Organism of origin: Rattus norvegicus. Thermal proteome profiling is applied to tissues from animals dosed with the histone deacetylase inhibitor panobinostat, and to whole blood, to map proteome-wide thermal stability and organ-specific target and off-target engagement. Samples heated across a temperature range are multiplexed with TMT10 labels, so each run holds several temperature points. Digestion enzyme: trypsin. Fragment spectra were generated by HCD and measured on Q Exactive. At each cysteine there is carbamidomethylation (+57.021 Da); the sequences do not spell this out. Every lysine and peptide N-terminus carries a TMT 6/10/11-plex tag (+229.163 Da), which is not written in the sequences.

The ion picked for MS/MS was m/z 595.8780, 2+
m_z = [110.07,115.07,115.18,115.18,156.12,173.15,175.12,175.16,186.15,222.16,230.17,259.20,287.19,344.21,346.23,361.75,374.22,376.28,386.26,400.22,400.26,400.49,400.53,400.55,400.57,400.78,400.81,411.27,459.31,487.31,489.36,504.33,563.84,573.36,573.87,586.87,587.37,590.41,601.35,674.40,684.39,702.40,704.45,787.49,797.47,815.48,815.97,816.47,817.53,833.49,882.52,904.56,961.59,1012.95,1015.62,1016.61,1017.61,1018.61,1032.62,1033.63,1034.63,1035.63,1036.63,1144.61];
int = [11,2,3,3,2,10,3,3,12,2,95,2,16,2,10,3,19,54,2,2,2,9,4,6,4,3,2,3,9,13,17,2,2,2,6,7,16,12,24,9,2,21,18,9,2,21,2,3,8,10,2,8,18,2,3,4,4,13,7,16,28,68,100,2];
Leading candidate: GSLNTLK - very high, 99%
Modified residues: only the fixed ones; Calculated monoisotopic mass: 1189.7436 Da; Mass error: -1.8 ppm; Share of listed intensity explained: 51%; Backbone bonds with an ion: 6 of 6; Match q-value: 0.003; Source protein: Protein misato homolog 1 (Msto1, A6J6B0); Observed mass: 1189.741 Da
Assigned peaks: cleaved tag = 230.17 | a1+ = 259.20 | b1+ = 287.19 | y4-NH3++ = 344.21 | a2+ = 346.23 | b2+ = 374.22 | y1+ = 376.28 | a3+ = 459.31 | b3+ = 487.31 | y2+ = 489.36 | a4+ = 573.36 | p-H2O++ = 586.87 | p-NH3++ = 587.37 | y3+ = 590.41 | b4+ = 601.35 | a5+ = 674.40 | b5-H2O+ = 684.39 | b5+ = 702.40 | y4+ = 704.45 | a6+ = 787.49 | b6-H2O+ = 797.47 | b6+ = 815.48 | y5+ = 817.53 | y6+ = 904.56